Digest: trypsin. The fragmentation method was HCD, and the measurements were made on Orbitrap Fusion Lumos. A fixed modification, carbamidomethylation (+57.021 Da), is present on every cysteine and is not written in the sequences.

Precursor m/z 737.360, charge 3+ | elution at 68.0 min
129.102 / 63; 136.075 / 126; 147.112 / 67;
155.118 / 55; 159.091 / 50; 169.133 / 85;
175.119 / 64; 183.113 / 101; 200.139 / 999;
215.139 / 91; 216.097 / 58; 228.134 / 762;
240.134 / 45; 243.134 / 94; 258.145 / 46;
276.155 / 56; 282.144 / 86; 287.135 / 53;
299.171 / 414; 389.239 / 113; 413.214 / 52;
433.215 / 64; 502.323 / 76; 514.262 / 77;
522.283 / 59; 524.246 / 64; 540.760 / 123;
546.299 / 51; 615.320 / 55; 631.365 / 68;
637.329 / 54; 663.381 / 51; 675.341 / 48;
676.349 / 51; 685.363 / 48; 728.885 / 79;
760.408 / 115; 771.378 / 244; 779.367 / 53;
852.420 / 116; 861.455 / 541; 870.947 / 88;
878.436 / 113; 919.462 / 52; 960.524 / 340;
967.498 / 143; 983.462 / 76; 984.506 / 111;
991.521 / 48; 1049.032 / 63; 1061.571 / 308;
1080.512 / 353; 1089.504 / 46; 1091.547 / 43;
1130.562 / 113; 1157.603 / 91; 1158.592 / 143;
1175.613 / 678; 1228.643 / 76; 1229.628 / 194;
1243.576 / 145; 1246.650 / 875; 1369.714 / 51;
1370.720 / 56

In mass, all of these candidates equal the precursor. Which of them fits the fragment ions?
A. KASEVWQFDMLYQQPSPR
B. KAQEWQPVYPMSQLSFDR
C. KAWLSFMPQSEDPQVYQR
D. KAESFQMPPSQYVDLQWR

B, namely KAQEWQPVYPMSQLSFDR. The number of matched b and y ions is 3 for A, 12 for B, 2 for C and 3 for D.

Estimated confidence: 0.99
Fragment matches:
m/z 136.075: Y immonium
m/z 159.091: W immonium
m/z 175.119: y1
m/z 183.113: b2-NH3
m/z 200.139: b2
m/z 524.246: y4
m/z 540.760: y9++
m/z 637.329: y5
m/z 771.378: b6
m/z 852.420: y7
m/z 878.436: b15-H2O++
m/z 967.498: b8
m/z 983.462: y8
m/z 1080.512: y9
m/z 1130.562: b9
m/z 1243.576: y10